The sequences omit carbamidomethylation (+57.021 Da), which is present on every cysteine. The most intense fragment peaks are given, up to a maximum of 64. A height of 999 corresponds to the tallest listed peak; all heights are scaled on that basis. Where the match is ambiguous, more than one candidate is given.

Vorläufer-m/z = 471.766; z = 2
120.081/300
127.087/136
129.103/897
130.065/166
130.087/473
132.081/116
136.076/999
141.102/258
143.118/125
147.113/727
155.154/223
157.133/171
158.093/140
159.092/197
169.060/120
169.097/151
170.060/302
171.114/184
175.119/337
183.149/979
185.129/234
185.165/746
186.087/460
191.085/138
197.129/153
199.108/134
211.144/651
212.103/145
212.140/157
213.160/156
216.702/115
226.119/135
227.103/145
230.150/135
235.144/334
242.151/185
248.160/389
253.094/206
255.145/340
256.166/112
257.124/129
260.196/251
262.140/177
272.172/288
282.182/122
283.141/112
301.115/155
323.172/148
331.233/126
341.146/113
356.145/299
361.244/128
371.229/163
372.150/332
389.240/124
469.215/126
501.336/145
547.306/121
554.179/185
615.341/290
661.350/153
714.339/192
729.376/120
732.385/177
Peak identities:
y1-H2O: 129.103
y1-NH3: 130.087
y1: 147.113
a2: 183.149
b2: 211.144
y2-H2O: 230.150
y2: 248.160
int. AAN: 257.124
b3: 282.182
int. NAD: 301.115
y3: 361.244
int. ANAD: 372.150
y5: 547.306
y6: 661.350
y7: 732.385
Best candidate: [+26.0157]-IAANADITK, 0.90
Share of listed intensity explained: 34% | Bond coverage: 6 of 8 | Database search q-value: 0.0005 | Source protein: DNA-binding protein HU-beta (hupB, B4EU56) | Taxon: Proteus mirabilis | Residues the ladder does not order: I1-A2, A5-D6

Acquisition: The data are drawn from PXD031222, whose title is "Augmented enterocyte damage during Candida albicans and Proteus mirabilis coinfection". The study's record names Candida albicans and Proteus mirabilis HI4320. Enzymatic digestion was performed using trypsin. These spectra were measured on Q Exactive HF.